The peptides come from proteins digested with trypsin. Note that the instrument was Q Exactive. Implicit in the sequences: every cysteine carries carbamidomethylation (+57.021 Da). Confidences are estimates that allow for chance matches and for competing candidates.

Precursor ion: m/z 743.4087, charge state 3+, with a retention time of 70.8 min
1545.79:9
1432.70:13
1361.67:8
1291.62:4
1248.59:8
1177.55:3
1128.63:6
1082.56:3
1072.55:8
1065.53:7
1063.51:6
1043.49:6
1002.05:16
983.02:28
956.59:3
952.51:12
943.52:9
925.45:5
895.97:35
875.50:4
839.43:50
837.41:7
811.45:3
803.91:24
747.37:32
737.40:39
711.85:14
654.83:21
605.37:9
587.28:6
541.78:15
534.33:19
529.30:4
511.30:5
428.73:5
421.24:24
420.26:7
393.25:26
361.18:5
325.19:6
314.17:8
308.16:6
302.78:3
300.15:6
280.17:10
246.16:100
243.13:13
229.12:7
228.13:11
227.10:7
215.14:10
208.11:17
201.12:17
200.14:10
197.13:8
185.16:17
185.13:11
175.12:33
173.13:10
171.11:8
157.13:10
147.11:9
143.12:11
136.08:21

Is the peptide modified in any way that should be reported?
No, there is none to report.

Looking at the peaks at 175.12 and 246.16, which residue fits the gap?
Taking the difference yields 71.04, in agreement with alanine (A), residue mass 71.04.

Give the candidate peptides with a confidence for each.
QPVILALANPEPEIRPEDAR, probability 99%

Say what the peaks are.
y2 at 246.16 | y15^2 at 839.43 | precursor-H2O^3 at 737.40 | y16^2 at 895.97 | y1 at 175.12 | y13^2 at 747.37 | b18-H2O^2 at 983.02 | b4-NH3 at 421.24 | y14^2 at 803.91 | y11^2 at 654.83 | b5-NH3 at 534.33 | b2-H2O at 208.11 | y18^2 at 1002.05 | y9^2 at 541.78 | y12^2 at 711.85 | internal-EI at 243.13 | y17^2 at 952.51 | internal-LA at 185.13 | internal-EI-CO at 215.14 | internal-LA-CO at 157.13 | b6-NH3 at 605.37 | y17-H2O^2 at 943.52 | internal-PV at 197.13 | y9-NH3 at 1065.53 | internal-PE at 227.10 | b4-H2O at 420.26 | b3 at 325.19 | b11-H2O at 1128.63 | y5 at 587.28 | b3-NH3 at 308.16 | y3 at 361.18 | y7^2 at 428.73 | y11-NH3 at 1291.62 | y9 at 1082.56

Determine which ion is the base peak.
m/z 246.16 is identified as y2, representing the last 2 residues (AR), charge 1+.

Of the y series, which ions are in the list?
y1, y2, y3, y5, y7, y9, y11, y12, y13, y14, y15, y16, y17 and y18.